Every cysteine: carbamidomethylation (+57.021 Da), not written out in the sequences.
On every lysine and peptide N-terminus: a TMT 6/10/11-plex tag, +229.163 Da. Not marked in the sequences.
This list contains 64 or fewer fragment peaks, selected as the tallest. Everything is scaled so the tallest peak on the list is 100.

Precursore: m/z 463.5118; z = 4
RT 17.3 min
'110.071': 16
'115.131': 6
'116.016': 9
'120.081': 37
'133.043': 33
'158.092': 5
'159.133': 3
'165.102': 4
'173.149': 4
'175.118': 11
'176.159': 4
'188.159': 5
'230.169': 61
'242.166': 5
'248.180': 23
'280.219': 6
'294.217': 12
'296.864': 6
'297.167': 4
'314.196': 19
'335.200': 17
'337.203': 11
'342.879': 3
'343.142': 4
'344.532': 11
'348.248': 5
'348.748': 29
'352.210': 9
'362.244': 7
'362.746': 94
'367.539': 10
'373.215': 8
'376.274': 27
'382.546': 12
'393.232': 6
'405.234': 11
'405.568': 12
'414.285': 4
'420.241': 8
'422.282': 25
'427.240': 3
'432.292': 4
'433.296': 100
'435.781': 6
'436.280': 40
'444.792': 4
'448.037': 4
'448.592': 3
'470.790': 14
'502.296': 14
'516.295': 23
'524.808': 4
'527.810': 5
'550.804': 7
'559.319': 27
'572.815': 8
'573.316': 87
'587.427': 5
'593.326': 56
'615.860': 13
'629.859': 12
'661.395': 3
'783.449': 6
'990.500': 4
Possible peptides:
1. KHFCNLCGK	99%
Formula: C73[13C]12H138N19[15N]3O19S2 | Calculated mass: 1850.0264 Da | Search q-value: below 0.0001 | Protein's organism: Mus musculus | Order not fixed by the main ion series: none
Fragment assignments:
'110.071': 16 [imm H]
'115.131': 6 [?]
'116.016': 9 [?]
'120.081': 37 [imm F]
'133.043': 33 [imm C(cam)]
'158.092': 5 [?]
'159.133': 3 [?]
'165.102': 4 [?]
'173.149': 4 [?]
'175.118': 11 [?]
'176.159': 4 [?]
'188.159': 5 [?]
'230.169': 61 [whole tag]
'242.166': 5 [b2+++]
'248.180': 23 [?]
'280.219': 6 [?]
'294.217': 12 [b1++]
'296.864': 6 [?]
'297.167': 4 [y3++]
'314.196': 19 [?]
'335.200': 17 [?]
'337.203': 11 [?]
'342.879': 3 [?]
'343.142': 4 [?]
'344.532': 11 [b4+++]
'348.248': 5 [?]
'348.748': 29 [?]
'352.210': 9 [?]
'362.244': 7 [?]
'362.746': 94 [b2++]
'367.539': 10 [?]
'373.215': 8 [?]
'376.274': 27 [y1]
'382.546': 12 [b5+++]
'393.232': 6 [?]
'405.234': 11 [?]
'405.568': 12 [?]
'414.285': 4 [?]
'420.241': 8 [b6+++]
'422.282': 25 [?]
'427.240': 3 [?]
'432.292': 4 [?]
'433.296': 100 [y2]
'435.781': 6 [?]
'436.280': 40 [b3++]
'444.792': 4 [?]
'448.037': 4 [?]
'448.592': 3 [?]
'470.790': 14 [?]
'502.296': 14 [?]
'516.295': 23 [b4++]
'524.808': 4 [?]
'527.810': 5 [?]
'550.804': 7 [?]
'559.319': 27 [?]
'572.815': 8 [?]
'573.316': 87 [b5++]
'587.427': 5 [b1]
'593.326': 56 [y3]
'615.860': 13 [?]
'629.859': 12 [b6++]
'661.395': 3 [?]
'783.449': 6 [?]
'990.500': 4 [?]

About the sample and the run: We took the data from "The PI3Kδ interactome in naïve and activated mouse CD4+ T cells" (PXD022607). Sample origin: Mus musculus. Sample conditions: material: CD4+ T cell blasts; extract: streptavidin affinity purification; mixed: p110δ-AviTag vs control pull-down, unstimulated vs TCR-stimulated. The peptides result from digestion with trypsin. Data were collected with HCD fragmentation on Q Exactive Plus.